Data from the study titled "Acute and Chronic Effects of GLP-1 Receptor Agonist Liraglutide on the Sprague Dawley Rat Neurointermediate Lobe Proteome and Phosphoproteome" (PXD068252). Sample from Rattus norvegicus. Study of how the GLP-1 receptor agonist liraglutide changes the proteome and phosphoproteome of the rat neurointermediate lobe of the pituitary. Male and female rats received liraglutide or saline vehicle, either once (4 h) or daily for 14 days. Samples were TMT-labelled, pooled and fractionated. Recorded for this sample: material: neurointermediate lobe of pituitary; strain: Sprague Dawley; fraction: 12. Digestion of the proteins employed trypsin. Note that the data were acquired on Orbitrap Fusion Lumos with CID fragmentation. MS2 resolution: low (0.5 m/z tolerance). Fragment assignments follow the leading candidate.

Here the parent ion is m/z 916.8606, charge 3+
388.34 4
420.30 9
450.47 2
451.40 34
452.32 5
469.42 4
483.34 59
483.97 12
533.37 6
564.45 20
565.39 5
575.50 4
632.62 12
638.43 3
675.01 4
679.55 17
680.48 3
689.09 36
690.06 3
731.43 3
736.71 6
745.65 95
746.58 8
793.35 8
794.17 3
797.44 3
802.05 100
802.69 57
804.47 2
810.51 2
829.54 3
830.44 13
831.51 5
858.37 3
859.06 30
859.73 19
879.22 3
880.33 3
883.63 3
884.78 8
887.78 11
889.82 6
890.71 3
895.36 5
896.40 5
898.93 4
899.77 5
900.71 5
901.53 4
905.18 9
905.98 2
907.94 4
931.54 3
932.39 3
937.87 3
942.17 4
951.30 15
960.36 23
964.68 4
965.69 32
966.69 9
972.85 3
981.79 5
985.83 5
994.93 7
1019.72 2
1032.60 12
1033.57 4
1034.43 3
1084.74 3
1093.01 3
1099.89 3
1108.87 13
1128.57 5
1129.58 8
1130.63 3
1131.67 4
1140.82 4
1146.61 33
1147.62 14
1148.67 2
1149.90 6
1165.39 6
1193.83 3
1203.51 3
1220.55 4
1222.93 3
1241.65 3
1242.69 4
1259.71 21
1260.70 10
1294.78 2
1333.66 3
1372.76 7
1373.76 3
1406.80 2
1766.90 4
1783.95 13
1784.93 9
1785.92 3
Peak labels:
| m/z | ion |
|---|---|
| 420.30 | b1+ |
| 451.40 | y1+ |
| 452.32 | y1+ 13C |
| 483.34 | b3++ |
| 533.37 | b2+ |
| 564.45 | y2+ |
| 565.39 | y2+ 13C |
| 632.62 | b6++ |
| 679.55 | y3+ |
| 680.48 | y3+ 13C |
| 689.09 | b7++ |
| 745.65 | b8++ |
| 802.05 | b9++ |
| 830.44 | y4+ |
| 831.51 | y4+ 13C |
| 859.06 | b10++ |
| 931.54 | y5+ |
| 951.30 | b12-H2O++ |
| 960.36 | b12++ |
| 965.69 | b3+ |
| 966.69 | b3+ 13C |
| 1032.60 | y6+ |
| 1033.57 | y6+ 13C |
| 1108.87 | y14++ |
| 1128.57 | y7-H2O+ |
| 1129.58 | y7-NH3+ |
| 1130.63 | y7-NH3+ 13C |
| 1146.61 | y7+ |
| 1147.62 | y7+ 13C |
| 1165.39 | y15++ |
| 1241.65 | y8-H2O+ |
| 1242.69 | y8-NH3+ |
| 1259.71 | y8+ |
| 1260.70 | y8+ 13C |
| 1372.76 | y9+ |
| 1373.76 | y9+ 13C |
| 1783.95 | y13+ |
| 1784.93 | y13+ 13C |
Peptide matches:
1. (+304.21)-DLK(+304.21)PSNLLLNTTC(+47.98)DLK(+304.21) [45%]
2. (+304.21)-DLK(+304.21)PSNLLINTTC(+47.98)DLK(+304.21) [45%]
Leucine and isoleucine cannot be told apart here.
Measured neutral mass: 2747.560 Da